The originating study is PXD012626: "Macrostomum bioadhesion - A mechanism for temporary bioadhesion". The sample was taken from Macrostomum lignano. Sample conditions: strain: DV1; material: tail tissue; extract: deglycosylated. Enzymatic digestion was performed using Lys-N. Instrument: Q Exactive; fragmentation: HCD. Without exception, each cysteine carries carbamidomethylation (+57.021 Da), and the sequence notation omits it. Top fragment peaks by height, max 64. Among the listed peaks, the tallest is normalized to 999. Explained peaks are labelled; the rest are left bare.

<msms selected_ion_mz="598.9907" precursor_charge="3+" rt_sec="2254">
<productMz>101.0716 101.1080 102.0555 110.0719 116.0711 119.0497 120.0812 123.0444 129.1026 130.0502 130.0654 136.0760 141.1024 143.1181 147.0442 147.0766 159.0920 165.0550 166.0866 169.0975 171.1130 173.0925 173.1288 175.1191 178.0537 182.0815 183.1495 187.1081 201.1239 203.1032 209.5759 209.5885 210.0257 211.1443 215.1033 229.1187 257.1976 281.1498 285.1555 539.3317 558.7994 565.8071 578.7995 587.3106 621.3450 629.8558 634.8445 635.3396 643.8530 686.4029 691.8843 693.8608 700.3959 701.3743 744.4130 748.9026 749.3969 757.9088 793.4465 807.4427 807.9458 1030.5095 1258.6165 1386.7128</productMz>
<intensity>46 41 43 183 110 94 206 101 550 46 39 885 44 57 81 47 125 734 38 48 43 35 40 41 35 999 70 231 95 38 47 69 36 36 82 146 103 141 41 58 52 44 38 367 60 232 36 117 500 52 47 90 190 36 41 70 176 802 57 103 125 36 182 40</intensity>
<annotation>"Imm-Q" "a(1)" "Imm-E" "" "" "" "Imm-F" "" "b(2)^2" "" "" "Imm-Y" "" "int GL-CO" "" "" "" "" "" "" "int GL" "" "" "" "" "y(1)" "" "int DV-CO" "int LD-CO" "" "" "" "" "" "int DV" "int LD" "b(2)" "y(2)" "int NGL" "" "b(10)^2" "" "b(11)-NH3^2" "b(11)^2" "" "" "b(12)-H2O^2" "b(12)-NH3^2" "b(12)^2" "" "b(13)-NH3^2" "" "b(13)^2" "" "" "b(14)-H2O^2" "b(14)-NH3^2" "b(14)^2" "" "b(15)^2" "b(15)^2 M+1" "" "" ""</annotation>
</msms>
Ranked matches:
1. KKGAGERQFNGLLDVY (confidence 0.90)
PTMs: none
Precursor mass error: +4.4 ppm
Explained intensity: 67%
Backbone bonds with an ion: 7 of 15
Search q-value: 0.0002
Source protein: ADP/ATP translocase (BOX15_Mlig015634g1, A0A267FYQ0)
Protein positions: 153-168
Observed mass: 1793.950 Da
Order not shown by the fragments: G3-N10